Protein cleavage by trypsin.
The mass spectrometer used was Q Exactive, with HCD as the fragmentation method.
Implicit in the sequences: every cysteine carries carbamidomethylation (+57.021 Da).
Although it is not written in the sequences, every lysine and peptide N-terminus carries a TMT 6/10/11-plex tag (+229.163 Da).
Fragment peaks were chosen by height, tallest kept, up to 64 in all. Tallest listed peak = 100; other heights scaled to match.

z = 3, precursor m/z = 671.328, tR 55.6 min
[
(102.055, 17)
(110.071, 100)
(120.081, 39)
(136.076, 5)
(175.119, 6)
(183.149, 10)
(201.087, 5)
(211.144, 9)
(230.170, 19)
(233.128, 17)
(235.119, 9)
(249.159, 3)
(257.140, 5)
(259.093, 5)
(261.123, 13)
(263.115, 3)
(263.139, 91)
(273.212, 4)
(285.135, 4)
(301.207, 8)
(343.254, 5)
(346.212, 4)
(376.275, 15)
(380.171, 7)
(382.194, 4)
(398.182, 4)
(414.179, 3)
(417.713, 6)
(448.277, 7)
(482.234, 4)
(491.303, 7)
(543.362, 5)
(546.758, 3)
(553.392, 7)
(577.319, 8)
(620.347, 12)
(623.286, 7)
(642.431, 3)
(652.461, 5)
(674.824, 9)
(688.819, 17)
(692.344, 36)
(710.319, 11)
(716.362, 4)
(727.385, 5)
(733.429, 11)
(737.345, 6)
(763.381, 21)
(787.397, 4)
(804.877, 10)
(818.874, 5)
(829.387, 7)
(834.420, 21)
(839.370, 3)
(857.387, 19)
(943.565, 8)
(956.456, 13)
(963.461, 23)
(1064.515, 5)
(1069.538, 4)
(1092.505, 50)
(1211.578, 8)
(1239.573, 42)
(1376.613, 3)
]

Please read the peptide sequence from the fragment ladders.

For the precursor at m/z 671.328 in charge state 3+, the neutral mass is 2010.962 Da.

Series: b; read from: N-terminus; start: a proton (1.007):
b1 301.207: +300.200 = A with the terminal +229.16
b2 448.277: +147.070 = F
b3 577.319: +129.042 = E
b4 692.344: +115.025 = D
b5 763.381: +71.037 = A
b6 834.420: +71.039 = A
b7 963.461: +129.041 = E
b8 1092.505: +129.044 = E
b9 1239.573: +147.068 = F
From the final b ion to the whole peptide (MH+ minus water): 754.39 = an open gap

So far the sequence reads AFEDAAEEF[754.39], with masses in place of the unread parts.

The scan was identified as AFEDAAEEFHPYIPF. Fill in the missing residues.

754.39: HPYIPF, 754.380 by calculation
Calculated mass 2010.957 Da; observed 2010.962 Da.

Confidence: 0.99
Fragment matches:
y2 +PF	263.139
b1 +A	301.207
b2 +F	448.277
b3 +E	577.319
b4 +D	692.344
b5 +A	763.381
b6 +A	834.420
b7 +E	963.461
b8 +E	1092.505
b9 +F	1239.573
b10++ +H	688.819
b11++ +P	737.345
b12++ +Y	818.874
a1	273.212
a8	1064.515
a9	1211.578
internal-IP-CO	183.149
internal-AE	201.087
internal-IP	211.144
internal-PY-CO	233.128
internal-HP	235.119
internal-FH-CO	257.140
internal-EE	259.093
internal-PY	261.123
internal-FH	285.135
internal-HPY	398.182
internal-EFH	414.179
E immonium	102.055
H immonium	110.071
F immonium	120.081
Y immonium	136.076
intact tag	230.170